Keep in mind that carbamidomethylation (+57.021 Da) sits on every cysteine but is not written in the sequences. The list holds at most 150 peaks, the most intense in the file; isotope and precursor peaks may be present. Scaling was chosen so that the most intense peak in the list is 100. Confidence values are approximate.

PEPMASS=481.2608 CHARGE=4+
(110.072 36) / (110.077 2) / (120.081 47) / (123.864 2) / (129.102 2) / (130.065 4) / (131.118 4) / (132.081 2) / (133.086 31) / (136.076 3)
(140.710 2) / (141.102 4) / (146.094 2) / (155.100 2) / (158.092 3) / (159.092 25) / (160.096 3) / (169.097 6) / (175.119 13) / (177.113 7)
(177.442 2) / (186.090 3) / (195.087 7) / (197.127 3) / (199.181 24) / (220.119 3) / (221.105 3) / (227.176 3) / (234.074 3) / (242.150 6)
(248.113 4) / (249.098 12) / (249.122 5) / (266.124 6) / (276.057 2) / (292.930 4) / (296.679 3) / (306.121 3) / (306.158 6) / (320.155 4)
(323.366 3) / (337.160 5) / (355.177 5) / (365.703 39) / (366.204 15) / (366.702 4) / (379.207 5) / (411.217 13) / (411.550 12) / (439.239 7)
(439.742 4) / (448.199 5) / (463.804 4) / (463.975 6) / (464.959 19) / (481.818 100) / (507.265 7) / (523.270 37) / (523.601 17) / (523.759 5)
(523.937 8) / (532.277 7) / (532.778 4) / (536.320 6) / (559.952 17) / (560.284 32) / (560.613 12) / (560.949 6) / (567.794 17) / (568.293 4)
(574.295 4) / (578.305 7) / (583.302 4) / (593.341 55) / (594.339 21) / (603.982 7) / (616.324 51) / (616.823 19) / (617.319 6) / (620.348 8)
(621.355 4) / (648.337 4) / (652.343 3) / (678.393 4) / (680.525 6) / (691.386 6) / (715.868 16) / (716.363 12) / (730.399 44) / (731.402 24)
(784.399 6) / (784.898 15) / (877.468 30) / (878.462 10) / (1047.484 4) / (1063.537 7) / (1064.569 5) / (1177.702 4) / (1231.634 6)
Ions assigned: 110.072 (Imm-H), 120.081 (Imm-F), 141.102 (int AP-CO), 158.092 (y1-NH3), 159.092 (Imm-W), 160.096 (Imm-W isotope), 169.097 (int AP), 175.119 (y1), 195.087 (int HG), 199.181 (a2), 227.176 (b2), 242.150 (int LQ), 266.124 (int QH), 337.160 (int HGAA), 355.177 (int PAW), 365.703 (y6++), 366.204 (y6++ isotope), 366.702 (y6++ 2nd isotope), 379.207 (int LQH), 411.217 (y10+++), 411.550 (y10+++ isotope), 439.239 (y7++), 439.742 (y7++ isotope), 523.270 (y14+++), 523.601 (y14+++ isotope), 523.759 (y8-NH3++), 523.937 (y14+++ 2nd isotope), 532.277 (y8++), 532.778 (y8++ isotope), 536.320 (y4), 567.794 (y9++), 568.293 (y9++ isotope), 583.302 (b16+++), 593.341 (y5), 594.339 (y5 isotope), 616.324 (y10++), 616.823 (y10++ isotope), 617.319 (y10++ 2nd isotope), 620.348 (b6), 621.355 (b6 isotope), 691.386 (b7), 715.868 (y13++), 730.399 (y6), 731.402 (y6 isotope), 784.399 (y14++), 877.468 (y7), 1063.537 (y8), 1231.634 (y10)
Plausible peptides:
* LLQHGAAPAWFHGFITR | firm
PTMs: none
Calculated monoisotopic mass: 1921.0111 Da
Precursor mass error: +1.5 ppm
Matched intensity: 63%
Protein match: SH2 domain-containing protein 2A (SH2D2A, Q9NP31)
Location: 86-102
Species: Homo sapiens
Neutral mass: 1921.014 Da

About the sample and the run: The sample was sourced from Homo sapiens. Precursors were fragmented using HCD.